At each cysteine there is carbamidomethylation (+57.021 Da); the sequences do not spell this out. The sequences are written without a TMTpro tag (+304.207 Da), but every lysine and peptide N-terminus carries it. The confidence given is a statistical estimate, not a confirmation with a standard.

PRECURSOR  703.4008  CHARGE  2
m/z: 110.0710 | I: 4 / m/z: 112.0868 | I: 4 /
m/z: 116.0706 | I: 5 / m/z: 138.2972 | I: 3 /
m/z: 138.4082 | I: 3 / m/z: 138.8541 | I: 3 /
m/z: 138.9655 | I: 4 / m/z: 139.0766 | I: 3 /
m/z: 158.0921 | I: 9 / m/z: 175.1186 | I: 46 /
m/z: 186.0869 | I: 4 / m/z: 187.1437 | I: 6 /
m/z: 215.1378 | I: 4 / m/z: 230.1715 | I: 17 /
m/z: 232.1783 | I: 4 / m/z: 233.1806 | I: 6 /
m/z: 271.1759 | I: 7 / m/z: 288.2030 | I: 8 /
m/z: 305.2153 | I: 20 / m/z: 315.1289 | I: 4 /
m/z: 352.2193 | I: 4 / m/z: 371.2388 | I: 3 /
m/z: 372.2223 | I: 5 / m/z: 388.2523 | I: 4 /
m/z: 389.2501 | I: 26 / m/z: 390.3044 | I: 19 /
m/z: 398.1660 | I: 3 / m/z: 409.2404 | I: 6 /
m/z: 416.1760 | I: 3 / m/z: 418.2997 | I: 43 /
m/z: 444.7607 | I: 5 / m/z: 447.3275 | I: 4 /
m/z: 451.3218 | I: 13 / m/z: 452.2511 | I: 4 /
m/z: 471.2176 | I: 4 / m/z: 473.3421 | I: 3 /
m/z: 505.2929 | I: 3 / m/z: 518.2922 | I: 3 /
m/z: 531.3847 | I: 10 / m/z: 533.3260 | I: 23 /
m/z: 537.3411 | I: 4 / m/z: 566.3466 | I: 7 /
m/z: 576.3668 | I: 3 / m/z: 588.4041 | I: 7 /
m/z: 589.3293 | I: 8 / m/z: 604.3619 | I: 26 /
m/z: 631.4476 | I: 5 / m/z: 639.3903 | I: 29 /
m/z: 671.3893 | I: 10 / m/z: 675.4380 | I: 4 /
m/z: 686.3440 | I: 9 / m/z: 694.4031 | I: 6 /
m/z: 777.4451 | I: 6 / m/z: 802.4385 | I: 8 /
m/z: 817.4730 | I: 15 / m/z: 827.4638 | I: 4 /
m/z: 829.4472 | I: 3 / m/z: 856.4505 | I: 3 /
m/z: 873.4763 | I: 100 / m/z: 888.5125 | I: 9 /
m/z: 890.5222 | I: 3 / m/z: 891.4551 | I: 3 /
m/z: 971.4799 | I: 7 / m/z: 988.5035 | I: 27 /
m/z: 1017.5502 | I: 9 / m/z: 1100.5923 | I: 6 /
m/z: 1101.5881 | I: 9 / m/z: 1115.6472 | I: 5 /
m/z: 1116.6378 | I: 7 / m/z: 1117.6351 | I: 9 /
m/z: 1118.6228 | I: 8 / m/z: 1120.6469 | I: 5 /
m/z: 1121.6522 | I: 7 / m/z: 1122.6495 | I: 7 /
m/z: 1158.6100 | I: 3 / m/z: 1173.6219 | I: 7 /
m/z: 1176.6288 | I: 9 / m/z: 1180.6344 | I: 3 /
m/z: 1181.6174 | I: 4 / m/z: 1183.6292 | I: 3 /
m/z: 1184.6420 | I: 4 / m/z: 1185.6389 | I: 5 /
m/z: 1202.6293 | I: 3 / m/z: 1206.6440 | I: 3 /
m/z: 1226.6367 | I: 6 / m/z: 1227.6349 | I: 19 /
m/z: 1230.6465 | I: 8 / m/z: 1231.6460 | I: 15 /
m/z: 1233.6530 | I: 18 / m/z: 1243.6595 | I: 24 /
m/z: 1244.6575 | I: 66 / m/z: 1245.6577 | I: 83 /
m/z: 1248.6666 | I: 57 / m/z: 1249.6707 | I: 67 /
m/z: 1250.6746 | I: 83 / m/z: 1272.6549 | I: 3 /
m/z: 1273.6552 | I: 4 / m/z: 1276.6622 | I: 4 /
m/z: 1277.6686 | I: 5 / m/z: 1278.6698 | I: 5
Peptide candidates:
1. IDAVNAETIR	0.99
Molecular formula: C54[13C]7H105N15[15N]2O20; Precursor mass error: -1.9 ppm; Explained intensity: 37%; Cleavages seen: 8 of 9; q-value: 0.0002; Source protein: Mitochondrial-processing peptidase subunit beta (PMPCB, O75439); Protein's organism: Homo sapiens; Residues whose order the peaks leave open: V4-N5
Marked peaks: 112.09 imm(R-NH3), 158.09 y1-NH3, 175.12 y1, 271.18 y2-NH3, 288.20 y2, 305.22 tag ion, 315.13 internal NAE, 371.24 y3-H2O, 372.22 y3-NH3, 389.25 y3, 390.30 a1, 416.18 internal NAET, 418.30 b1, 518.29 y4, 533.33 b2, 576.37 a3, 589.33 y5, 604.36 b3, 686.34 y6-NH3, 694.40 precursor-H2O²⁺, 802.44 y7, 817.47 b5, 856.45 y8-NH3, 873.48 y8, 888.51 b6, 971.48 y9-NH3, 988.50 y9, 1017.55 b7, 1100.59 b8-H2O

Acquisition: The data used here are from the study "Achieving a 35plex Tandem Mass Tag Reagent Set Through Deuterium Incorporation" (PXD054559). The sample was obtained from Homo sapiens. Conditions of this sample: material: cells. Digest: trypsin. Precursors were fragmented using HCD.